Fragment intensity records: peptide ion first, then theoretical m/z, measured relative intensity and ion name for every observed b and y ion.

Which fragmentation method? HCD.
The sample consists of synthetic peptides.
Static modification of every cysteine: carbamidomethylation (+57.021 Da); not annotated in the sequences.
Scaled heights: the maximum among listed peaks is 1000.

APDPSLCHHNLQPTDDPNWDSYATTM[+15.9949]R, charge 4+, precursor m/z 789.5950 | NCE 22
169.097, 12 [b2]
175.119, 17 [y1]
212.105, 45 [y3^2]
284.124, 65 [b3]
298.147, 14 [y5^2]
322.154, 62 [y2]
379.679, 72 [y6^2]
423.195, 213 [y7^2]
423.202, 213 [y3]
480.708, 15 [y8^2]
524.250, 482 [y4]
565.246, 65 [b10^2]
573.748, 90 [y9^2]
595.287, 750 [y5]
600.265, 27 [b16^3]
621.788, 53 [b11^2]
632.616, 74 [b17^3]
670.630, 78 [b18^3]
679.296, 136 [y11^2]
685.817, 244 [b12^2]
732.657, 160 [b19^3]
758.350, 385 [y6]
759.999, 20 [y19^3]
770.999, 396 [b20^3]
784.867, 21 [b14^2]
794.323, 299 [y13^2]
800.010, 233 [b21^3]
842.381, 98 [b15^2]
845.382, 539 [y7]
854.364, 67 [b22^3]
878.043, 53 [b23^3]
878.383, 174 [b8]
899.894, 577 [b16^2]
948.421, 65 [b17^2]
960.409, 446 [y8]
1005.442, 1000 [b18^2]
1098.482, 90 [b19^2]
1146.488, 81 [y9]
1155.995, 109 [b20^2]
1199.511, 125 [b21^2]
1370.627, 21 [b12]

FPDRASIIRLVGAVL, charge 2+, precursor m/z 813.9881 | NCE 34
132.102, 70 [y1]
231.170, 99 [y2]
245.128, 35 [b2]
516.257, 139 [b4]
528.801, 164 [b9^2]
585.343, 44 [b10^2]
634.414, 1000 [y12^2]
663.388, 59 [b12^2]
691.928, 117 [y13^2]
698.907, 197 [b13^2]
727.482, 53 [y7]
740.454, 106 [y14^2]
748.441, 253 [b14^2]
787.410, 62 [b7]
840.567, 54 [y8]
900.494, 63 [b8]
1111.720, 203 [y11]

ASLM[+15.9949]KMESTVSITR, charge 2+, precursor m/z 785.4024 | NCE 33
159.076, 47 [b2]
175.119, 185 [y1]
272.160, 209 [b3]
276.167, 64 [y2]
419.196, 161 [b4]
476.283, 128 [y4]
547.291, 36 [b5]
575.351, 69 [y5]
576.308, 126 [y10^2]
649.826, 166 [y11^2]
676.399, 129 [y6]
678.331, 66 [b6]
706.368, 61 [y12^2]
749.884, 36 [y13^2]
763.431, 410 [y7]
807.374, 48 [b7]
892.473, 627 [y8]
1023.514, 1000 [y9]
1151.609, 425 [y10]

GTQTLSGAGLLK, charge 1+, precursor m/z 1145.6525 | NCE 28
388.183, 332 [b4]
430.302, 1000 [y4]
501.267, 242 [b5]
501.340, 423 [y5]
558.361, 933 [y6]
645.393, 957 [y7]
716.357, 168 [b8]
758.477, 229 [y8]
773.379, 397 [b9]
859.525, 417 [y9]
886.463, 547 [b10]
987.583, 194 [y10]
999.547, 321 [b11]

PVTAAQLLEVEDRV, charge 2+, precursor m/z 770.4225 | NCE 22
197.128, 684 [b2]
274.187, 197 [y2]
298.176, 410 [b3]
369.213, 421 [b4]
389.214, 273 [y3]
440.250, 601 [b5]
518.257, 530 [y4]
568.309, 540 [b6]
617.325, 506 [y5]
672.362, 215 [y12^2]
681.393, 699 [b7]
711.883, 853 [b13^2]
721.896, 47 [y13^2]
746.368, 799 [y6]
794.477, 479 [b8]
859.452, 1000 [y7]
923.520, 311 [b9]
972.536, 629 [y8]
1022.588, 255 [b10]
1100.595, 660 [y9]
1151.631, 96 [b11]
1171.632, 519 [y10]
1242.669, 324 [y11]
1266.658, 42 [b12]
1343.717, 735 [y12]
1442.785, 31 [y13]

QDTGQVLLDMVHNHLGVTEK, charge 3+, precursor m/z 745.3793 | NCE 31
147.113, 423 [y1]
244.093, 361 [b2]
276.155, 258 [y2]
345.140, 132 [b3]
377.203, 439 [y3]
392.222, 38 [y7^2]
402.162, 334 [b4]
476.271, 94 [y4]
517.773, 327 [y9^2]
530.221, 49 [b5]
533.293, 373 [y5]
567.307, 95 [y10^2]
632.827, 357 [y11^2]
646.377, 212 [y6]
690.340, 483 [y12^2]
746.882, 623 [y13^2]
783.436, 276 [y7]
803.424, 1000 [y14^2]
852.959, 651 [y15^2]
897.479, 364 [y8]
916.988, 84 [y16^2]
945.499, 224 [y17^2]
970.484, 31 [b9]
996.023, 256 [y18^2]
1034.538, 537 [y9]
1053.536, 217 [y19^2]
1133.606, 154 [y10]
1264.647, 112 [y11]
1379.674, 134 [y12]
1492.758, 103 [y13]
1605.842, 62 [y14]